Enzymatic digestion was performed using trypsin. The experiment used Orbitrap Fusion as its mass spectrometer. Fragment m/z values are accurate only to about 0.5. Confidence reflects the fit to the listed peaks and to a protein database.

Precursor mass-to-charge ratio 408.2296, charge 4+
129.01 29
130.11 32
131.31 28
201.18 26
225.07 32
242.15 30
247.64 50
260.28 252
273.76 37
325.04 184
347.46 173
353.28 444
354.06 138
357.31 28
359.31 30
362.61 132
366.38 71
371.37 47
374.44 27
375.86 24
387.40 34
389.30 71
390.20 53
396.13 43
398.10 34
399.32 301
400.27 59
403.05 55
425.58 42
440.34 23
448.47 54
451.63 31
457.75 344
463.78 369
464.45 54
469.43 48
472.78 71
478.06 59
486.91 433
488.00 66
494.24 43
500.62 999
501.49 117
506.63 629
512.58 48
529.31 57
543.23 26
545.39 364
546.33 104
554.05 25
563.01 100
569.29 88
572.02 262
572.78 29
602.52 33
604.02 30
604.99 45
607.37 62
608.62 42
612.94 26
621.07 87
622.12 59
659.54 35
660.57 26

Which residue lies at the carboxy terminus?
Lysine (K).

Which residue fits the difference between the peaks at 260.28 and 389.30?
That is a gap of 129.02, so it matches glutamate (E) (residue mass 129.04).

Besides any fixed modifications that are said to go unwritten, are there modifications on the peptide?
No, none to report.

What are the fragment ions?
260.28 = y(2), 325.04 = b(8)^3+, 357.31 = b(3), 362.61 = b(9)^3+, 389.30 = y(3), 463.78 = y(12)^3+, 486.91 = b(8)^2+, 494.24 = b(4), 506.63 = y(13)^3+, 545.39 = y(5), 546.33 = y(5) 13C, 563.01 = b(10)-18^2+, 569.29 = y(10)^2+, 572.02 = b(10)^2+, 607.37 = b(5)

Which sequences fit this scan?
#1 IQDHLIHDLGVEIK	99%

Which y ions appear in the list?
y2, y3, y5, y10, y12 and y13.

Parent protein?
FAD-dependent oxidoreductase (B2M23_03045, A0AAC9QRJ3), residues 158 to 171; number of other genes with the same peptide: 2.

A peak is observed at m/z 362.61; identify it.
The peak at m/z 362.61 comes from b(9)^3+, that is, the first 9 residues (IQDHLIHDL), charge 3+.

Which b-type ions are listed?
b3, b4, b5, b8, b9 and b10.